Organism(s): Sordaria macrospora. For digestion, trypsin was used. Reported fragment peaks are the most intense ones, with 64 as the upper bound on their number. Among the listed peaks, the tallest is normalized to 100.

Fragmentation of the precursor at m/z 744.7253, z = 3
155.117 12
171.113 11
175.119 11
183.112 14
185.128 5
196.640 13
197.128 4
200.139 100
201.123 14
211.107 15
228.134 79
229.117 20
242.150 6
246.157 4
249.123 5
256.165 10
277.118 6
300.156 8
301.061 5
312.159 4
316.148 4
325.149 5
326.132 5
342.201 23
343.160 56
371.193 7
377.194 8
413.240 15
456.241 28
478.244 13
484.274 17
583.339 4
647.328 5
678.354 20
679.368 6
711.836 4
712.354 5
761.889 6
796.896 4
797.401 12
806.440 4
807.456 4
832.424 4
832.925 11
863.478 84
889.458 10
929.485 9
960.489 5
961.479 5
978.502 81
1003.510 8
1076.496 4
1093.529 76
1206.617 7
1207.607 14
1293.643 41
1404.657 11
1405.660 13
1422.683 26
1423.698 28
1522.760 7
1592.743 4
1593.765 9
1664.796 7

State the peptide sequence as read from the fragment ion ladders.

In neutral form, the 3+ precursor at m/z 744.7253 has a mass of 2231.154 Da.

y fragments, read from the C-terminus, starting with one water and one proton (19.018):
y1 175.119: +156.101 = R
y2 246.157: +71.038 = A
y3 377.194: +131.037 = M
y4 478.244: +101.050 = T
y6 678.354: +200.110 = a gap consistent with L/I + S, or T + V
y7 806.440: +128.086 = K
y8 863.478: +57.038 = G
y9 978.502: +115.024 = possibly D
y10 1093.529: +115.027 = D
y11 1206.617: +113.088 = L/I
y12 1293.643: +87.026 = S
y13 1422.683: +129.040 = E
Going from the last y ion to the whole peptide (MH+): 809.48 = a gap of unknown composition

b ions: N-terminus first, starting mass one proton (1.007):
b2 228.134: +227.127 = a gap consistent with A + R, or L/I + N, or Q + V
b3 343.160: +115.026 = D
b4 456.241: +113.081 = L/I

The complement of y 1422.683 lies 354.24 from b 456.241: a gap of unknown composition

What the steps support is [gap 227.127]DL[gap 354.24]ESLD[gap 115.024]GK[gap 200.110]TMAR; they leave the rest open. L = Leu or Ile.

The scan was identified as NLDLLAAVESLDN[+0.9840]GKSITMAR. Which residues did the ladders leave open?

Gap 227.127 -> NL (227.127)
Gap 354.24 -> LAAV (354.227)
Gap 115.024 -> N[+0.9840] (115.027)
Gap 200.110 -> SI (200.116)
Whole peptide: calculated 2231.147 Da, measured 2231.154.

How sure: 99%
Interpreted peaks: 200.139 a2+ | 863.478 y8+ | 978.502 y9+ | 228.134 b2+ | 1093.529 y10+ | 343.160 b3+ | 1293.643 y12+ | 456.241 b4+ | 1423.698 y13+ isotope | 1422.683 y13+ | 342.201 internal-LDL | 229.117 internal-LD | 678.354 y6+ | 211.107 b2-NH3+ | 413.240 internal-DLLA | 201.123 internal-SL | 183.112 internal-SL-H2O | 478.244 y4+ | 1405.660 y13-NH3+ | 171.113 internal-AV | 175.119 y1+ | 1404.657 y13-H2O+ | 256.165 internal-LAA | 300.156 internal-AVE | 377.194 y3+ | 1206.617 y11+ | 371.193 internal-AAVE | 242.150 internal-AAV | 326.132 b3-NH3+ | 185.128 internal-LA | 961.479 y9-NH3+ | 647.328 y12++ | 325.149 b3-H2O+ | 960.489 y9-H2O+ | 711.836 y13++ | 1076.496 y10-NH3+ | 832.424 y16++ | 806.440 y7+ | 796.896 y15++ | 246.157 y2+ | 316.148 internal-VES